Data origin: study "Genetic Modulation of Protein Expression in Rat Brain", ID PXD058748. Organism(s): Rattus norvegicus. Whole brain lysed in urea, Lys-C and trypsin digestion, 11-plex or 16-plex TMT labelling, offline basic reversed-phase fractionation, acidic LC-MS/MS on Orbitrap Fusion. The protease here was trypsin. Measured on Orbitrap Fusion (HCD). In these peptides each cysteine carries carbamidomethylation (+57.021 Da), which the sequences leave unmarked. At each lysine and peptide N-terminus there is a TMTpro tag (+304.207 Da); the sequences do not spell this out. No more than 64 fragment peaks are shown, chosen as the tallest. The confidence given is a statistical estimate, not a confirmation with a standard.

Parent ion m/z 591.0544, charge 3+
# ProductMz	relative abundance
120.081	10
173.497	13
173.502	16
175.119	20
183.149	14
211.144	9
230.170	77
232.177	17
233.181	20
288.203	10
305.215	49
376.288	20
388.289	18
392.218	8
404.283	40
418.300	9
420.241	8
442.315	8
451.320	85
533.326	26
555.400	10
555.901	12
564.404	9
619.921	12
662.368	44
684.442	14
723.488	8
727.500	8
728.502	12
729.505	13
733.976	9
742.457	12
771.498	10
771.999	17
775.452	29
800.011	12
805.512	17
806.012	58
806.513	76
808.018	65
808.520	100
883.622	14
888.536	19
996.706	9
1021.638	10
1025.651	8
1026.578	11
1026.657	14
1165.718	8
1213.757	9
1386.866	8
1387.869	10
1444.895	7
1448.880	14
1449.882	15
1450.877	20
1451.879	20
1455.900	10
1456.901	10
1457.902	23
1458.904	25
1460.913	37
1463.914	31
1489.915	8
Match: VEEIIKK
Confidence: 75%
Competing matches: VEEILKK [20%]
Labelled peaks, taking the likeliest candidate: 451.320: y1; 305.215: cleaved tag; 662.368: b3; 404.283: b1; 775.452: b4; 533.326: b2; 376.288: a1; 888.536: b5; 684.442: y6^2; 883.622: y2; 619.921: y5^2; 555.901: y4^2 13C; 555.400: y4^2; 996.706: y3; 442.315: y2^2